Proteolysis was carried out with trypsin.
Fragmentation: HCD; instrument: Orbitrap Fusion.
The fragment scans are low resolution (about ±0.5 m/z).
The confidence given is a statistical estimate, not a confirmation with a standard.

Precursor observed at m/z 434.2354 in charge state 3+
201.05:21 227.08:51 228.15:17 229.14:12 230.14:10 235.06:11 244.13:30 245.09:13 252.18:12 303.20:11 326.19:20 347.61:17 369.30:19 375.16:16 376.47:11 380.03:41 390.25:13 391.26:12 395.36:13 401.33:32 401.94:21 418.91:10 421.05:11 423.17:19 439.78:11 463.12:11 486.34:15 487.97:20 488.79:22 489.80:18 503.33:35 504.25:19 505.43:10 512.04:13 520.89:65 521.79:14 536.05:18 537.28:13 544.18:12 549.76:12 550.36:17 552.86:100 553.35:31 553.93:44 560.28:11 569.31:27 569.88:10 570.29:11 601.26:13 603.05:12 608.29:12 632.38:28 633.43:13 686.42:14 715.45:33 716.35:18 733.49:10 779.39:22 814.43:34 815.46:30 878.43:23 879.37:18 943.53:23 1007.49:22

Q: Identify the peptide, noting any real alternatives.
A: {"VPPEVM(ox)ESIRK": "99%"}

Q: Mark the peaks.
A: y4^2 = 252.18, y2 = 303.20, y6^2 = 390.25, y10^3 = 401.33, b4 = 423.17, y7^2 = 439.78, y4 = 503.33, y9^2 = 552.86, y10^2 = 601.26, y5 = 632.38, y5 isotope = 633.43, y6 = 779.39, y7 = 878.43, y8 = 1007.49

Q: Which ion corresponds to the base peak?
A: m/z 552.86, ion y9^2, the last 9 residues (PEVMESIRK), charge 2+.

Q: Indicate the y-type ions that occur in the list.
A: y2, y4, y5, y6, y7, y8, y9 and y10.